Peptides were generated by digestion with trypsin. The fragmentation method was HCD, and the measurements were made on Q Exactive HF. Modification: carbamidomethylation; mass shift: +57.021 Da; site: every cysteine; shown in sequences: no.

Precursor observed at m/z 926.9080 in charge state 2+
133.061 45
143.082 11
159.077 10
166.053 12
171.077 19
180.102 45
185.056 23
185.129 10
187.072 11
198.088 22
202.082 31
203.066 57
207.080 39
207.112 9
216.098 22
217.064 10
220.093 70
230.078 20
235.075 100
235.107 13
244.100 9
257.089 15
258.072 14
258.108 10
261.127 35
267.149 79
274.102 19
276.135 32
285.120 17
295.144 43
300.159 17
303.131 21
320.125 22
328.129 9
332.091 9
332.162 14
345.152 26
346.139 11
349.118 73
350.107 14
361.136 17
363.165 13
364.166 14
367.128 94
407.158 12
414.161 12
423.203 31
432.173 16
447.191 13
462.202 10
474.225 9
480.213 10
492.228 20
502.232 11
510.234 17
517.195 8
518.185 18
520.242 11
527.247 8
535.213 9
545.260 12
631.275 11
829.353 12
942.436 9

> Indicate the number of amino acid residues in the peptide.
17 residues long.

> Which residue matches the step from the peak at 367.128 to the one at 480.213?
Peak-to-peak difference 113.085; matches leucine or isoleucine (L/I), residue mass 113.084.

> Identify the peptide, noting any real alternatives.
FFQSFGDLSSADAIM[+15.9949]SN
Conf.: 0.99

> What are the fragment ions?
133.061	y1
159.077	int SA
185.129	int AI
187.072	int AD
198.088	int QS-H2O
202.082	y2-H2O
203.066	y2-NH3
207.080	int M[+15.9949]S-CO
207.112	int SF-CO
216.098	int QS
217.064	int M[+15.9949]S-H2O
220.093	y2
235.075	int M[+15.9949]S
235.107	int SF
258.108	int ADA
261.127	int IM[+15.9949]
267.149	a2
274.102	int SAD
276.135	int FQ
295.144	b2
303.131	y3-CH4SO
320.125	int FGD
332.162	int AIM[+15.9949]
349.118	y3-H2O
361.136	int SSAD
363.165	int FQS
367.128	y3
407.158	int SFGD
423.203	b3
447.191	int DAIM[+15.9949]
462.202	y4-H2O
480.213	y4
492.228	b4-H2O
510.234	b4
829.353	b7
942.436	b8

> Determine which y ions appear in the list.
y1, y2, y3 and y4.